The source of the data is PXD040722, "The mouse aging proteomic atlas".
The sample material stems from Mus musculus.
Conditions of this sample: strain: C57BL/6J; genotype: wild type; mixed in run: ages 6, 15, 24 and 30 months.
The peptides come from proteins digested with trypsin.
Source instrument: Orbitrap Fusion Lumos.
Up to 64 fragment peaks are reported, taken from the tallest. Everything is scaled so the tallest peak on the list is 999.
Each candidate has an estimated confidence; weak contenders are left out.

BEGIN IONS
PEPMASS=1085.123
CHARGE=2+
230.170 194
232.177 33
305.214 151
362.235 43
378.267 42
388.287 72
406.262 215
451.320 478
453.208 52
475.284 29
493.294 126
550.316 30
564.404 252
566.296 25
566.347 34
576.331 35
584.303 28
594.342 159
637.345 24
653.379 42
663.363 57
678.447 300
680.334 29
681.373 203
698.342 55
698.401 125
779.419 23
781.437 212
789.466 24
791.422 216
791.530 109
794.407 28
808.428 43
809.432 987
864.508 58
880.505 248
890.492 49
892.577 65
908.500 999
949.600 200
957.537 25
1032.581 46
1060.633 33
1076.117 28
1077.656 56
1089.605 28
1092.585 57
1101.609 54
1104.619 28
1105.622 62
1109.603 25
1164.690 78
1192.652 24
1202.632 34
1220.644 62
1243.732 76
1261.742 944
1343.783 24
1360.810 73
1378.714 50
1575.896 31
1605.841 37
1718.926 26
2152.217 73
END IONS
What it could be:
1. (tmtpro)-TSTSQVPSQGTLNLK(tmtpro) 99%
Matched intensity: 85%; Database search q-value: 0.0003; Species: Mus musculus; Order not fixed by the main ion series: none
Peak labels: 305.214 whole tag | 378.267 a_1 | 406.262 b_1 | 451.320 y_1 | 475.284 b_2-H2O | 493.294 b_2 | 564.404 y_2 | 566.347 a_3 | 576.331 b_3-H2O | 584.303 internal PSQGTL | 594.342 b_3 | 653.379 a_4 | 663.363 b_4-H2O | 678.447 y_3 | 681.373 b_4 | 781.437 a_5 | 791.422 b_5-H2O | 791.530 y_4 | 809.432 b_5 | 880.505 a_6 | 890.492 b_6-H2O | 892.577 y_5 | 908.500 b_6 | 949.600 y_6 | 1060.633 y_7-NH3 | 1076.117 parent-H2O^2 | 1077.656 y_7 | 1092.585 b_8 | 1164.690 y_8 | 1192.652 a_9 | 1202.632 b_9-H2O | 1220.644 b_9 | 1243.732 y_9-H2O | 1261.742 y_9 | 1343.783 y_10-NH3 | 1360.810 y_10 | 1378.714 b_11 | 1575.896 y_12 | 1605.841 b_13 | 1718.926 b_14